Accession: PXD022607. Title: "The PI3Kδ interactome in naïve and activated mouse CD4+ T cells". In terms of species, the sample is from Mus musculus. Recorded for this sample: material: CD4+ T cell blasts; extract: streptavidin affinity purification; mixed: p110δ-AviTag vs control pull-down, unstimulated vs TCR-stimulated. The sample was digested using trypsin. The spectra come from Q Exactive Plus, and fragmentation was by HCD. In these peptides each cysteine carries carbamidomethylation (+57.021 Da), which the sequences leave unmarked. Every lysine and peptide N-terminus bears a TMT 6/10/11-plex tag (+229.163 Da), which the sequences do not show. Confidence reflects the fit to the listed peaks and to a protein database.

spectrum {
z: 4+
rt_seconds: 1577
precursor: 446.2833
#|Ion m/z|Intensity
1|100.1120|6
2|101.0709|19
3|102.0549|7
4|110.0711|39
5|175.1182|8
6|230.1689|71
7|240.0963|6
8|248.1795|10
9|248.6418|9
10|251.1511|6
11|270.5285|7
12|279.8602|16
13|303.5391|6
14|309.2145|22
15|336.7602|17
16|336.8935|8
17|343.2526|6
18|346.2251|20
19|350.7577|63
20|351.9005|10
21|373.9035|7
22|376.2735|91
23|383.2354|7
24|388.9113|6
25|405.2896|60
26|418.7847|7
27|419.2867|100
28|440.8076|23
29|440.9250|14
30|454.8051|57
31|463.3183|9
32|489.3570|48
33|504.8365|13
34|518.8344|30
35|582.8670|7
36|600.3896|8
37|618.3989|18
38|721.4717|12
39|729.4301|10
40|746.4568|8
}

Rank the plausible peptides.
LKHAQQELK (prob. 99%)

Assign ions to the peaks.
419.2867 is b3^2; 376.2735 is y1; 230.1689 is whole tag; 350.7577 is b2^2; 454.8051 is b4^2; 489.3570 is y2; 110.0711 is H immonium; 518.8344 is b5^2; 346.2251 is b5^3; 101.0709 is Q immonium; 618.3989 is y3; 279.8602 is b3^3; 729.4301 is y4-NH3; 746.4568 is y4; 600.3896 is y3-H2O; 102.0549 is E immonium; 582.8670 is b6^2; 343.2526 is b1; 303.5391 is b4^3; 388.9113 is b6^3

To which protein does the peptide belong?
Structural maintenance of chromosomes protein 2 (Smc2, Q8CG48), residues 423 to 431.

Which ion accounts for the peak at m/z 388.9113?
Peak m/z 388.9113 -> b6^3: the first 6 residues (LKHAQQ), charge 3+.